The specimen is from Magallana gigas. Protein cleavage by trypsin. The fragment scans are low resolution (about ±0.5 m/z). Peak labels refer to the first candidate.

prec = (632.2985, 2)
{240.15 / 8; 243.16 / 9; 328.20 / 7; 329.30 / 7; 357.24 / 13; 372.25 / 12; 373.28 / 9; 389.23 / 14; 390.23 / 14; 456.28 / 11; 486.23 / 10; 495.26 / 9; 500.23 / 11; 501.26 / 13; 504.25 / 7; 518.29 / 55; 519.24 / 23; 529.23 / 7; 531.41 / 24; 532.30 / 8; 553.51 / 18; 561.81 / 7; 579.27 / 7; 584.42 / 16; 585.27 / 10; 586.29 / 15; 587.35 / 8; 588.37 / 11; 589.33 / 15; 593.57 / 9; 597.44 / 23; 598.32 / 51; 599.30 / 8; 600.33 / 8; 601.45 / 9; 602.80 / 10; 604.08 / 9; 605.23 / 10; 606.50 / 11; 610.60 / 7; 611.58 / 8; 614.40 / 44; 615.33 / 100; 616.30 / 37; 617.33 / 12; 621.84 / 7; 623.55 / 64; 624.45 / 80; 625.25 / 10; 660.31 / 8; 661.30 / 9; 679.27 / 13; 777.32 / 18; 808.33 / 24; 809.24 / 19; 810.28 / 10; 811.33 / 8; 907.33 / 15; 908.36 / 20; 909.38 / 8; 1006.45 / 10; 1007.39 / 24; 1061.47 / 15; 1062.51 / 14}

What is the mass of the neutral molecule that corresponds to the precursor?
First m/z − 1.00728, then × 2: 1262.582 Da.

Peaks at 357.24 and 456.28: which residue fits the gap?
That is a gap of 99.04, so it matches valine (V) (residue mass 99.07).

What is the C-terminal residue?
Lysine, symbol K.

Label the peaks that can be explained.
{"623.55": "parent-H2O^2+", "808.33": "y6", "519.24": "y4", "553.51": "y9^2+", "907.33": "y7", "390.23": "y3", "357.24": "b4", "679.27": "y5", "501.26": "y4-H2O", "372.25": "y3-H2O", "456.28": "b5", "1006.45": "y8", "661.30": "y5-H2O", "240.15": "b3-H2O", "329.30": "a4"}

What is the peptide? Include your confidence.
GTVVVEC(cam)ENEK
Assignment confidence: confident, 99%
Not ruled out: none

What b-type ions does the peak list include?
b4 and b5.